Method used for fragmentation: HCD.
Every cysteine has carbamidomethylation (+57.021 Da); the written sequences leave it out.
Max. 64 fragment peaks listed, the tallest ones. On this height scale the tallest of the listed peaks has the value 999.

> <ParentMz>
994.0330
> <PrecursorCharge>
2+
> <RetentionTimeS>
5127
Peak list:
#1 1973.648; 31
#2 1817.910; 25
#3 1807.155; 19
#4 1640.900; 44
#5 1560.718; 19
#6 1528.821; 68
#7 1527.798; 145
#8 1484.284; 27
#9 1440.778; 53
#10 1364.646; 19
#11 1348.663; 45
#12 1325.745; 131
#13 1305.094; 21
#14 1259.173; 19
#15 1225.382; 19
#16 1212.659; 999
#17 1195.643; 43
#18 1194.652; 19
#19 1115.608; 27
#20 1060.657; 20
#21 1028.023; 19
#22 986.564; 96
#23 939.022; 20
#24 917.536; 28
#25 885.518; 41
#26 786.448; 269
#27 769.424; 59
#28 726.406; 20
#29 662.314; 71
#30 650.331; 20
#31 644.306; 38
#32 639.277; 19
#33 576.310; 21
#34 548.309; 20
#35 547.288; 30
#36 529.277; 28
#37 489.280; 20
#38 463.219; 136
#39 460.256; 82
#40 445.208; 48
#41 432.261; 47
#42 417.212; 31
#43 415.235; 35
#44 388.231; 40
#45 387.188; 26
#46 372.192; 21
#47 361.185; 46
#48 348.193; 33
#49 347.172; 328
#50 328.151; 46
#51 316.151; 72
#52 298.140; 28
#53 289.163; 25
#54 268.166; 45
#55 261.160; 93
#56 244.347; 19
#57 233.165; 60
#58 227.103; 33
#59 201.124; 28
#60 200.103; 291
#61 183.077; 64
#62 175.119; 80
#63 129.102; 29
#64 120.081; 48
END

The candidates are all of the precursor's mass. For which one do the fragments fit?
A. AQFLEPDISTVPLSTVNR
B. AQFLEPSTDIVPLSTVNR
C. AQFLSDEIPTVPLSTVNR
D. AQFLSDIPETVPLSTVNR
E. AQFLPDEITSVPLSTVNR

D, namely AQFLSDIPETVPLSTVNR. For the b and y ions, the match counts are 13 for A, 12 for B, 17 for C, 19 for D and 12 for E.

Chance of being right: 0.99
Peak labels: 175.12 (y1+ +R), 289.16 (y2+ +N), 388.23 (y3+ +V), 489.28 (y4+ +T), 576.31 (y5+ +S), 786.45 (y7+ +PL), 885.52 (y8+ +V), 986.56 (y9+ +T), 1115.61 (y10+ +E), 1212.66 (y11+ +P), 1325.75 (y12+ +I), 1440.78 (y13+ +D), 1527.80 (y14+ +S), 1640.90 (y15+ +L), 200.10 (b2+ +AQ), 347.17 (b3+ +F), 460.26 (b4+ +L), 547.29 (b5+ +S), 662.31 (b6+ +D), 769.42 (y7-NH3+), 1194.65 (y11-H2O+), 1195.64 (y11-NH3+), 183.08 (b2-NH3+), 529.28 (b5-H2O+), 644.31 (b6-H2O+), 432.26 (a4+), 201.12 (internal LS), 227.10 (internal PE), 233.17 (internal FL-CO), 261.16 (internal FL), 298.14 (internal LSD-H2O), 316.15 (internal LSD), 328.15 (internal PET), 348.19 (internal FLS), 463.22 (internal FLSD), 120.08 (F immonium)